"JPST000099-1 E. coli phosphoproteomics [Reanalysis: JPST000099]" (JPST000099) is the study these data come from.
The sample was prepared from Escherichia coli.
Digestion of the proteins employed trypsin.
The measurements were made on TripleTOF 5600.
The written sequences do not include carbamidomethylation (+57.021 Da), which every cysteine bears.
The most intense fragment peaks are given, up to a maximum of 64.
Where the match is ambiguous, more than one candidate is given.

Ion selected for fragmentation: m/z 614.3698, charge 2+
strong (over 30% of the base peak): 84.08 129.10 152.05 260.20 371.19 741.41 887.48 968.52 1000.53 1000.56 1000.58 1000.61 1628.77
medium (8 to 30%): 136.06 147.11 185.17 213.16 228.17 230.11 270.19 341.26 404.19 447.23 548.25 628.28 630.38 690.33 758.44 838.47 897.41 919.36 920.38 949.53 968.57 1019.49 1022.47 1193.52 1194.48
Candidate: VKLEQIAADIK
Reliability: very strong
Theoretical neutral mass: 1226.7234 Da
Mass error: +1.3 ppm
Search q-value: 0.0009
From protein: Chaperone SurA (surA, P0ABZ8)
Position in protein: 305-315
Peak labels: y2 = 260.20, y9 = 1000.58, y8 = 887.48, y7-NH3 = 741.41, internal LEQ = 371.19, y1 = 147.11, b2 = 228.17, b3 = 341.26, y6 = 630.38, y7 = 758.44